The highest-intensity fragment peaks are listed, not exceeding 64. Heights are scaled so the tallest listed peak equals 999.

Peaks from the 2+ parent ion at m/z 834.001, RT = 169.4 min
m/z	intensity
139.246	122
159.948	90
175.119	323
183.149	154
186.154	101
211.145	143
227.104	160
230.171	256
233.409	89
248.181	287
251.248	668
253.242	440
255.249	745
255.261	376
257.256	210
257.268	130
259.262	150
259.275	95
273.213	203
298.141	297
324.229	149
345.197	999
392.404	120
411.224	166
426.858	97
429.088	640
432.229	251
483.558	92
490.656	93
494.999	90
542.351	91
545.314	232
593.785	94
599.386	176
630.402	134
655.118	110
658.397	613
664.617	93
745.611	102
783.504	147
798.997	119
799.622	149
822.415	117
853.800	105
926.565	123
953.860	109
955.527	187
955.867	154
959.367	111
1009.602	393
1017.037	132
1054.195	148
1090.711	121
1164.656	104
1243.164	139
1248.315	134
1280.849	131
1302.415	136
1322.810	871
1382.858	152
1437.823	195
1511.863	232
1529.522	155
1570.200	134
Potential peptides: {"[+229.1629]-N[+0.9840]SLLPEAIPILTR": "99%"}
Molecular formula: C73[13C]4H132N17[15N]O22
Monoisotopic mass: 1665.9868 Da
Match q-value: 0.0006
Protein: Microsomal triglyceride transfer protein (A0A3Q2CVG4)
Taxon: Cyprinodon variegatus
Residues the ladder does not order: P5-E6, P9-T12
Fragment ions: y1 at 175.119 | whole tag at 230.171 | int. PEA at 298.141 | int. LLP at 324.229 | b1 at 345.197 | int. LPEA at 411.224 | b2 at 432.229 | b3 at 545.314 | y5 at 599.386 | a4 at 630.402 | b4 at 658.397 | y7 at 783.504 | b7 at 955.527 | y9 at 1009.602 | y12 at 1322.810

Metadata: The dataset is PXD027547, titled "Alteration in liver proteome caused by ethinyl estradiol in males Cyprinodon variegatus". The sample comes from Cyprinodon variegatus. Sample conditions: run type: fraction series; material: liver; sex: male; TMT mix: 5 ethinyl estradiol 100 ng/L pools and 5 solvent control (DMSO) pools; time: 7 days exposure. Proteins were proteolysed with trypsin. Measured on LTQ Orbitrap Elite.